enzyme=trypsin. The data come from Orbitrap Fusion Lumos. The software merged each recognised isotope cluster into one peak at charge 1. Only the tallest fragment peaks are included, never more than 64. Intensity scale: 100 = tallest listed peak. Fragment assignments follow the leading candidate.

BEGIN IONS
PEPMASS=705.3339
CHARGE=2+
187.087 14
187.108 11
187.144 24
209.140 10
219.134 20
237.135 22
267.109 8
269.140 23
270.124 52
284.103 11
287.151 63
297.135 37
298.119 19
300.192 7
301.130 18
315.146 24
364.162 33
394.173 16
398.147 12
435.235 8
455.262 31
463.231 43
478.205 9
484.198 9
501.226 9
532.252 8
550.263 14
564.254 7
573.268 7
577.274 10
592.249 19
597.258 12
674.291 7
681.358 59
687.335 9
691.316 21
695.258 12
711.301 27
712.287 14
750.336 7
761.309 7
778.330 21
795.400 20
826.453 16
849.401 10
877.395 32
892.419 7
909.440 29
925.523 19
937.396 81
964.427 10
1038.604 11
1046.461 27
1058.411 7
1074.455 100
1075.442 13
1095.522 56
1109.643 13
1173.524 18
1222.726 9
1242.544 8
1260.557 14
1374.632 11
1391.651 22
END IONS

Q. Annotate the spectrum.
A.
* 187.108 = int. VS
* 209.140 = int. HV-28
* 219.134 = y2
* 237.135 = int. HV
* 267.109 = int. EH
* 287.151 = a2
* 297.135 = b2-18
* 298.119 = b2-17
* 300.192 = y3-18
* 301.130 = int. WN
* 315.146 = b2
* 364.162 = int. PEH
* 455.262 = y4
* 463.231 = int. PEHV
* 478.205 = int. NPEH
* 484.198 = b3-17
* 501.226 = b3
* 550.263 = int. PEHVS
* 597.258 = b4-18
* 681.358 = y6
* 711.301 = b5-18
* 712.287 = b5-17
* 795.400 = y7
* 892.419 = y8-17
* 909.440 = y8
* 937.396 = b7-18
* 1074.455 = b8-18
* 1075.442 = b8-17
* 1095.522 = y9
* 1173.524 = b9-18
* 1260.557 = b10-18

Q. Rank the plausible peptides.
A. {"QWWNNPEHVSL": "almost certain"}

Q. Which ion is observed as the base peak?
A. Ion b8-18 is the peak at m/z 1074.455: the first 8 residues (QWWNNPEH), charge 1+ after loss of water.

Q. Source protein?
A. Methionine--tRNA ligase, cytoplasmic (MES1, P00958), residues 470 to 480.

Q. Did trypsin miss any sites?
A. Zero missed sites.